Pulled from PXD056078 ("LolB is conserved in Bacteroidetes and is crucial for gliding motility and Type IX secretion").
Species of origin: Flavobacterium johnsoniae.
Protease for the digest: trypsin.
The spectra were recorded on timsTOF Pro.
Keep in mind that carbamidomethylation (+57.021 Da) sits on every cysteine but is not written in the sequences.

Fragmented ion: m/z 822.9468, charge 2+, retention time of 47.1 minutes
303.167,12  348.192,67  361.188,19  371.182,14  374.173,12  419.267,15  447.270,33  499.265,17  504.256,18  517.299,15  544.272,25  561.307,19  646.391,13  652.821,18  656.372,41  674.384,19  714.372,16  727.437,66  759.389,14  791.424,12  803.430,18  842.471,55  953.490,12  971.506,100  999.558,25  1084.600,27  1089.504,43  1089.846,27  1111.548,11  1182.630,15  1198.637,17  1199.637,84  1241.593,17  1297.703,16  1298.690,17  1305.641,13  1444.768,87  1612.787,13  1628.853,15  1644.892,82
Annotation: b3 = 348.192 | int. FVN = 361.188 | y4 = 517.299 | b5-NH3 = 544.272 | b5 = 561.307 | a6 = 646.391 | b6-H2O = 656.372 | b6 = 674.384 | y12-NH3++ = 714.372 | y6 = 727.437 | b7 = 803.430 | y7 = 842.471 | y8-H2O = 953.490 | y8 = 971.506 | y9 = 1084.600 | y10 = 1198.637 | y11 = 1297.703 | y12 = 1444.768 | prec = 1644.892
Sequence: TVFVNLEDPIQIEK 99%
Modified residues: none | Intensity explained: 62% | Order not shown by the fragments: T1-V2, P9-I10, Q11-K14